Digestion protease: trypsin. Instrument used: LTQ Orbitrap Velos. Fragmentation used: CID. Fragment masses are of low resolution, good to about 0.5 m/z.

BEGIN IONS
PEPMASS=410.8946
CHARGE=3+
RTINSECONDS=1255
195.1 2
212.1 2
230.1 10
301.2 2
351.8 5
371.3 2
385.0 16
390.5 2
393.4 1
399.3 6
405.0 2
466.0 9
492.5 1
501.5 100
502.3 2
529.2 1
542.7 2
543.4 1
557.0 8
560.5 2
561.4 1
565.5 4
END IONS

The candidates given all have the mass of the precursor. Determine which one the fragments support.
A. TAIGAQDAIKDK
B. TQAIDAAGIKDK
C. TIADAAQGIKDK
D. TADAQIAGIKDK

Chosen: B (TQAIDAAGIKDK).

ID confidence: 0.99
Peak labels: b(2) = 230.1, b(3) = 301.2, y(7) 2+ = 351.8, y(3) = 390.5, y(9) 2+ = 466.0, y(10) 2+ = 501.5, b(11) 2+ = 542.7, y(11) 2+ = 565.5